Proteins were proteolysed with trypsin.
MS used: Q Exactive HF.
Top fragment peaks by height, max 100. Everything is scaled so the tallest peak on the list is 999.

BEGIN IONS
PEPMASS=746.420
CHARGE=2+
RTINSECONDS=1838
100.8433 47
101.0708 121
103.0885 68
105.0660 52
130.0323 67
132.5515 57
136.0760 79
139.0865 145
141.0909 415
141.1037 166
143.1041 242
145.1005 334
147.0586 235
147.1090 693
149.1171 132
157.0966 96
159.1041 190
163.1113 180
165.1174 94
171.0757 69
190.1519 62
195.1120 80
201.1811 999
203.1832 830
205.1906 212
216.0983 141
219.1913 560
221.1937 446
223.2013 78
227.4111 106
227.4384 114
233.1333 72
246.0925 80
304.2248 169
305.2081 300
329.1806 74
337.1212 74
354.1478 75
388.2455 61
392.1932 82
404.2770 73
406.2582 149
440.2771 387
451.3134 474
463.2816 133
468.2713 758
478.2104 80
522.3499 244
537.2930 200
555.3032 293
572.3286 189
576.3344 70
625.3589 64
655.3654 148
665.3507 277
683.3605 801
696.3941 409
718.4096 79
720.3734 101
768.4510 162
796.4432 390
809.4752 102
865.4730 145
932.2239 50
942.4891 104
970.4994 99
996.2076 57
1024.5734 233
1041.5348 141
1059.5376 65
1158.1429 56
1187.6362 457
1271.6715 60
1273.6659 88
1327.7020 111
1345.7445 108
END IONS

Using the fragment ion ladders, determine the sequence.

Taking the precursor at m/z 746.420 with its charge of 2+, we get a neutral mass of 1490.825 Da.

With water plus a proton (19.018) as the starting point, the y ladder from the C-terminus reads:
y1 451.3134: +432.2956 = K(+304.21)
y2 522.3499: +71.0365 = A
y? 696.3941: +174.0442 = a mass that would fit S + S
y? 809.4752: +113.0811 = L/I
y? 1024.5734: +215.0982 = perhaps N + T, or Q + S (order unknown)
From the final y ion to the whole peptide (MH+): 467.26 = Y with the terminal +304.21

b series read N-terminus first; origin at a proton (1.007):
b1 468.2713: +467.2640 = Y with the terminal +304.21
b2 555.3032: +87.0319 = S
b3 683.3605: +128.0573 = Q
b4 796.4432: +113.0827 = L/I
Taking water and the last b ion from MH+ leaves 677.38 = an open gap

Together the steps give [+304.2054]-YSQL[174.0442]AK[+304.2054], with each open stretch written as its mass. Any L could be I.

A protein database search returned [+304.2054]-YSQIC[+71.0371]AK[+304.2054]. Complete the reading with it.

C[+71.0371] accounts for the 174.0442 gap (calc. 174.046).
The peptide's calculated mass is 1490.838 Da.

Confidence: fairly high
Explained peaks:
* 101.0708 = Q immonium
* 136.0760 = Y immonium
* 305.2081 = whole tag
* 329.1806 = internal-SQI
* 440.2771 = a1+
* 451.3134 = y1+
* 468.2713 = b1+
* 522.3499 = y2+
* 537.2930 = b2-H2O+
* 555.3032 = b2+
* 655.3654 = a3+
* 665.3507 = b3-H2O+
* 683.3605 = b3+
* 696.3941 = y3+
* 768.4510 = a4+
* 796.4432 = b4+
* 809.4752 = y4+
* 1024.5734 = y6+